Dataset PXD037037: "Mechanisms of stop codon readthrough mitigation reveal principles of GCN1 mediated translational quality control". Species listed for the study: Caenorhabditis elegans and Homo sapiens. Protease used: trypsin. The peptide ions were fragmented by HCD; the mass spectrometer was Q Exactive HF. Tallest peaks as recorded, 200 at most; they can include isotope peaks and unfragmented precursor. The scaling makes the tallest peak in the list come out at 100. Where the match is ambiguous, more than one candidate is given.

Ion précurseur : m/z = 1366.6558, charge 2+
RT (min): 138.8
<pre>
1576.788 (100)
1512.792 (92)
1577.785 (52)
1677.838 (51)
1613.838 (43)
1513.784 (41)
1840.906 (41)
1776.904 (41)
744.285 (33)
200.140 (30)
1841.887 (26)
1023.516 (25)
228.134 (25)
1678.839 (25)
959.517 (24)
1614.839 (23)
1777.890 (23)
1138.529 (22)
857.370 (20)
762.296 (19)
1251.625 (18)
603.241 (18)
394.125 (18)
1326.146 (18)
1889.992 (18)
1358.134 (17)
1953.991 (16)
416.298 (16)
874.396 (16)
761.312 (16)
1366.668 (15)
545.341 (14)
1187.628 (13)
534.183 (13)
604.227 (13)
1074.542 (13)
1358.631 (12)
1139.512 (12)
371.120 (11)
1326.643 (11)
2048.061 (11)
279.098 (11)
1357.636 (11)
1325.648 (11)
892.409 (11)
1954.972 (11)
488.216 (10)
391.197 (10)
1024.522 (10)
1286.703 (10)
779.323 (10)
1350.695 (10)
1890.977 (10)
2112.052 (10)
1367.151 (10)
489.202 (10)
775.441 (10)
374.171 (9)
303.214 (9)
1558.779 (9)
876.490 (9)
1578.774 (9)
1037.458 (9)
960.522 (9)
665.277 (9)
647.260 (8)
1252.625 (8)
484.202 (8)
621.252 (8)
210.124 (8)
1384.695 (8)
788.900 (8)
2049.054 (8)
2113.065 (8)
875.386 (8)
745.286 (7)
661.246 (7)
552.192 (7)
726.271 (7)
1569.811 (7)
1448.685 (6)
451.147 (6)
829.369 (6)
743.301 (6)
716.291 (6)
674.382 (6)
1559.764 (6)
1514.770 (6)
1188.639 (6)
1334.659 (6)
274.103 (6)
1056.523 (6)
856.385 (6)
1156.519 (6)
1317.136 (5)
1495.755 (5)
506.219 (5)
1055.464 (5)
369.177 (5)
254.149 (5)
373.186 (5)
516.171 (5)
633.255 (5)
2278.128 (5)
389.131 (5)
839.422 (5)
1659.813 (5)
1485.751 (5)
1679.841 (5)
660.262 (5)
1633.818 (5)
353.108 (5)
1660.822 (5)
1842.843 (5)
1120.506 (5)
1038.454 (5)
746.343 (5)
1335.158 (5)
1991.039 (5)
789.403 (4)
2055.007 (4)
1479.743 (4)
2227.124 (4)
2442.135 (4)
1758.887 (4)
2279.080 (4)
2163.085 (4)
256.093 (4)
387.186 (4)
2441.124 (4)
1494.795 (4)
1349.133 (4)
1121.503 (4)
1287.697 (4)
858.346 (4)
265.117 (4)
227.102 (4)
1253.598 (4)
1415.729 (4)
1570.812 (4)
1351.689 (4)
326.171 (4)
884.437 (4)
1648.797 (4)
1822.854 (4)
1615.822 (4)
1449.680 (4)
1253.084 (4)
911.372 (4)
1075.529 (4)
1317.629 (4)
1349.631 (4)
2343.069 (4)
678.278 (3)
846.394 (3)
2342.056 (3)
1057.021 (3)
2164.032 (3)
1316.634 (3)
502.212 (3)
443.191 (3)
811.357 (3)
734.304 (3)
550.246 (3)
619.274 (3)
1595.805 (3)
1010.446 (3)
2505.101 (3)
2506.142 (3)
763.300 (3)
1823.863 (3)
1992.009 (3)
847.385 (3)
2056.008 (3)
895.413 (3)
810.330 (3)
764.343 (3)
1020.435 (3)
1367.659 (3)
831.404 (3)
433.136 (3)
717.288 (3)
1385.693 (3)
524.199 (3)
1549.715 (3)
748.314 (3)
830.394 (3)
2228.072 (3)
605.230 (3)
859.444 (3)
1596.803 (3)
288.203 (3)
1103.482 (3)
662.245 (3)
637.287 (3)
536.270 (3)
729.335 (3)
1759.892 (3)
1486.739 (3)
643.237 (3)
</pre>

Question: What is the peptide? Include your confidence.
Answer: QVYDDGTLYTPEVLDM[Oxidation]TTEELRK
Probability correct: 99%
Alternative assignments: -

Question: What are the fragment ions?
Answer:
200.140 → a2
210.124 → b2-H2O
227.102 → internal PE
228.134 → b2
256.093 → internal DGT-H2O
265.117 → internal YT
274.103 → internal DGT
279.098 → internal YD
303.214 → y2
326.171 → internal PEV
373.186 → b3-H2O
374.171 → b3-NH3
387.186 → internal DGTL
389.131 → internal DDGT
391.197 → b3
394.125 → internal YDD
416.298 → y3
451.147 → internal YDDG
488.216 → b4-H2O
489.202 → b4-NH3
506.219 → b4
545.341 → y4
603.241 → b5-H2O
604.227 → b5-NH3
605.230 → b5-NH3 isotope
621.252 → b5
660.262 → b6-H2O
661.246 → b6-NH3
662.245 → b6-NH3 isotope
674.382 → y5
678.278 → b6
761.312 → b7-H2O
762.296 → b7-NH3
763.300 → b7-NH3 isotope
775.441 → y6
779.323 → b7
788.900 → y13^2+
789.403 → y13^2+ isotope
839.422 → y14^2+
859.444 → y7-NH3
874.396 → b8-H2O
875.386 → b8-NH3
876.490 → y7
892.409 → b8
959.517 → y8-CH4SO
960.522 → y8-CH4SO isotope
1023.516 → y8
1024.522 → y8 isotope
1037.458 → b9-H2O
1038.454 → b9-H2O isotope
1055.464 → b9
1056.523 → y18^2+
1057.021 → y18^2+ isotope
1074.542 → y9-CH4SO
1138.529 → y9
1156.519 → b10
1187.628 → y10-CH4SO
1188.639 → y10-CH4SO isotope
1251.625 → y10
1252.625 → y10 isotope
1253.084 → y21^2+
1286.703 → y11-CH4SO
1287.697 → y11-CH4SO isotope
1334.659 → prec-CH4SO^2+
1335.158 → prec-CH4SO^2+ isotope
1350.695 → y11
1351.689 → y11 isotope
1357.636 → prec-H2O^2+
1358.134 → prec-H2O^2+ isotope
1358.631 → prec-H2O^2+ 2nd isotope
1479.743 → y12
1512.792 → y13-CH4SO
1513.784 → y13-CH4SO isotope
1558.779 → y13-H2O
1576.788 → y13
1577.785 → y13 isotope
1613.838 → y14-CH4SO
1614.839 → y14-CH4SO isotope
1659.813 → y14-H2O
1660.822 → y14-H2O isotope
1677.838 → y14
1678.839 → y14 isotope
1679.841 → y14 2nd isotope
1776.904 → y15-CH4SO
1840.906 → y15
1889.992 → y16-CH4SO
1953.991 → y16
1991.039 → y17-CH4SO
2048.061 → y18-CH4SO
2049.054 → y18-CH4SO isotope
2055.007 → y17
2056.008 → y17 isotope
2112.052 → y18
2113.065 → y18 isotope
2163.085 → y19-CH4SO

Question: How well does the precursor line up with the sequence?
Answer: Calc. m/z 1366.6522, error +2.6 ppm.

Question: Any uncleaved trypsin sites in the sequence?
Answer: 1, namely after R22.